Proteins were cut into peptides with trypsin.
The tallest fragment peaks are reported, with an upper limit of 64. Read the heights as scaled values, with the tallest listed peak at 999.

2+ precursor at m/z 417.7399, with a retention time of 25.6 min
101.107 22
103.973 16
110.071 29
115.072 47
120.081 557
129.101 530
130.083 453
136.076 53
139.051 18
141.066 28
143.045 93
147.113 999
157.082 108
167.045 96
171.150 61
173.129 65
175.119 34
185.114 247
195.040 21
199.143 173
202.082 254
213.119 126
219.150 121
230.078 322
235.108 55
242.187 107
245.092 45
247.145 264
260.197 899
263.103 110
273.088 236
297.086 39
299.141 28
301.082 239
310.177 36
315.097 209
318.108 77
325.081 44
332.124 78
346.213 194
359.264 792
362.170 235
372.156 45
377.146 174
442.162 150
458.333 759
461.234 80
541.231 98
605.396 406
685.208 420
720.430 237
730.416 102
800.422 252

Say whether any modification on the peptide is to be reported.
No modification to report.

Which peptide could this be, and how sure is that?
NDFVVLK
Assignment confidence: confident

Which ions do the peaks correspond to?
101.107 [K immonium], 120.081 [F immonium], 129.101 [y1-H2O], 147.113 [y1], 171.150 [VV-CO internal], 199.143 [VV internal], 202.082 [a2], 219.150 [FV-CO internal], 230.078 [b2], 235.108 [DF-CO internal], 242.187 [y2-H2O], 247.145 [FV internal], 260.197 [y2], 263.103 [DF internal], 346.213 [FVV internal], 359.264 [y3], 362.170 [DFV internal], 377.146 [b3], 458.333 [y4], 720.430 [y6]

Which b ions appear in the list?
b2 and b3.

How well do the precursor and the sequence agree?
The error is +0.7 ppm relative to the theoretical m/z of 417.7396.

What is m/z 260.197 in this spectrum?
At m/z 260.197: y2, corresponding to the last 2 residues (LK), charge 1+.

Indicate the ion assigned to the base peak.
That peak, m/z 147.113, is y1: the last residue (K), charge 1+.